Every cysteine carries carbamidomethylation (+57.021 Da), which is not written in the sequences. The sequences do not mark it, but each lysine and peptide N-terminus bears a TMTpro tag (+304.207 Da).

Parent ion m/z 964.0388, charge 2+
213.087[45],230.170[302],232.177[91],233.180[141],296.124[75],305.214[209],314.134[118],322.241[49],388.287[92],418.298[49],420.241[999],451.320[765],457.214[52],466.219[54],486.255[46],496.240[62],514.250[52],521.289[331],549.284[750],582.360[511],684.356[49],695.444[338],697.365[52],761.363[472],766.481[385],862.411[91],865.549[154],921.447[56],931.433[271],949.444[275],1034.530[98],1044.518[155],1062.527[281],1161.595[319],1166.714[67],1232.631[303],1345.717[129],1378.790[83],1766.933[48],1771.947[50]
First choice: DEPDTSLVALMK (confidence 99%)
Modifications: only the fixed ones | Elemental formula: C72[13C]14H145N15[15N]4O27S | Error: +0.1 ppm | Explained intensity: 87% | Cleavages seen: 10 of 11 | Protein's organism: Rattus norvegicus | Precursor neutral mass: 1926.063 Da | Order taken from the database: P3-D4
Labelled peaks: 420.241: b(1), 451.320: y(1), 549.284: b(2), 582.360: y(2), 761.363: b(4), 766.481: y(4), 695.444: y(3), 521.289: a(2), 1161.595: b(8), 1232.631: b(9), 1062.527: b(7), 949.444: b(6), 931.433: b(6)-H2O, 305.214: intact tag, 1044.518: b(7)-H2O, 865.549: y(5), 1345.717: b(10), 314.134: int. PDT, 1034.530: a(7), 862.411: b(5), 1378.790: y(10), 296.124: int. PDT-H2O, 1166.714: y(8), 921.447: a(6), 514.250: int. PDTSL, 213.087: int. PD

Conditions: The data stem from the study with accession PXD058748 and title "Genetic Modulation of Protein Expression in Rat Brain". Organism(s): Rattus norvegicus. Sample details: material: whole brain. The digest was prepared with trypsin. Run on Orbitrap Fusion, fragmented with HCD.